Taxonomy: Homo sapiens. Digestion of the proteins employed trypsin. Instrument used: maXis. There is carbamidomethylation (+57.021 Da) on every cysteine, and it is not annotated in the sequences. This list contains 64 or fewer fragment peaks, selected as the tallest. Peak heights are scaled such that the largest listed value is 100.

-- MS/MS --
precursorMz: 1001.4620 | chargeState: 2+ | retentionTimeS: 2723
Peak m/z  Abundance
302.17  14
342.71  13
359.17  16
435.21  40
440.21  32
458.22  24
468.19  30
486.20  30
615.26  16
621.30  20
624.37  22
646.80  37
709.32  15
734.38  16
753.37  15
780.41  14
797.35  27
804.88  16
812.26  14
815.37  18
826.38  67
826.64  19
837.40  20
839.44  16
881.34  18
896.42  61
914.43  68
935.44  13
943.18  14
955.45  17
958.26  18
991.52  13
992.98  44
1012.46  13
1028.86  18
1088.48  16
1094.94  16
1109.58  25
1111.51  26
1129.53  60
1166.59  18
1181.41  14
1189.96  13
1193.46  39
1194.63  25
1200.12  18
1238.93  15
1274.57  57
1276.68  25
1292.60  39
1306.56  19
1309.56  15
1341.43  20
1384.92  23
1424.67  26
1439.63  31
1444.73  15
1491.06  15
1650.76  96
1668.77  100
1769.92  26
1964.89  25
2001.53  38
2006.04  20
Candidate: EPCVESLVSQYFQTVTD
Est. probability: 0.99
Modified residues: only the fixed ones
Elemental formula: C87H132N20O32S
Share of listed intensity explained: 41%
Bond coverage: 8 of 16
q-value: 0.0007
Protein: Apolipoprotein A-II (APOA2, P02652)
Protein positions: 27-43
Termini: one end was not made by the enzyme
Order not fixed by the main ion series: E1-V4, E5-L7, S9-Q10, V15-D17
Assignments: TVT internal (302.17), y4 (435.21), b4-H2O (468.19), b4 (486.20), b7-H2O (797.35), b7 (815.37), b8-H2O (896.42), b8 (914.43), y9 (1088.48), b10-H2O (1111.51), b10 (1129.53), b11-H2O (1274.57), b11 (1292.60), b12 (1439.63), b14-H2O (1650.76), b14 (1668.77)